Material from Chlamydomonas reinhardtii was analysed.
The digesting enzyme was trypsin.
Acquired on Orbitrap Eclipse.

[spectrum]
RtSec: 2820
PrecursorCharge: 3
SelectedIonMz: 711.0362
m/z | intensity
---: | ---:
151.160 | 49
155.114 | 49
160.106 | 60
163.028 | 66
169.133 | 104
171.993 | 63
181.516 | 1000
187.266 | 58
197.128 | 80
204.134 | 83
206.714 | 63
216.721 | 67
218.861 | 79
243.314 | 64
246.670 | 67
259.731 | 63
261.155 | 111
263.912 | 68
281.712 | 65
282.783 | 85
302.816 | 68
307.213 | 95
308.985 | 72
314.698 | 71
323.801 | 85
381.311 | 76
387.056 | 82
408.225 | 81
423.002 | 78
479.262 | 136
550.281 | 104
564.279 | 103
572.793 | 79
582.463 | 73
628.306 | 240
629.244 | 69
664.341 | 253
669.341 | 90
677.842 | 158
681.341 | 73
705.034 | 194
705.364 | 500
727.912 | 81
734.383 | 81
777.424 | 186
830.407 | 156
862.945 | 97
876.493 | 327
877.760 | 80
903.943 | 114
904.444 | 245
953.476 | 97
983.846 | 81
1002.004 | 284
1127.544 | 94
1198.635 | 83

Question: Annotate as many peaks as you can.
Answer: y2 = 204.134; y3 = 261.155; y4 = 408.225; y5 = 479.262; y7 = 664.341; y8 = 777.424; y9 = 876.493; y12 = 1198.635; y16^2 = 830.407; y17^2 = 903.943; y18^2 = 953.476; y19^2 = 1002.004; b10 = 1127.544; b10^2 = 564.279; b11^2 = 628.306; b12^2 = 677.842; b13^2 = 734.383; b3-H2O = 307.213; p-H2O^3 = 705.034; p-NH3^3 = 705.364; int PV-CO = 169.133; int PV = 197.128; y17^2 iso1 = 904.444

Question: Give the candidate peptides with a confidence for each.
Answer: KPVFGIC(cam)MGHQVLGQAFGGK
Probability correct: 0.99
Runners-up: n/a

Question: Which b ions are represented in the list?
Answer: b10, b11, b12 and b13.

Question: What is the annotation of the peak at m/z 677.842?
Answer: mz=677.842; ion=b12^2; description=the first 12 residues (KPVFGICMGHQV), charge 2+

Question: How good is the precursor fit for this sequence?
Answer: The theoretical value, m/z 711.0362, yields a relative error of 0.0 ppm.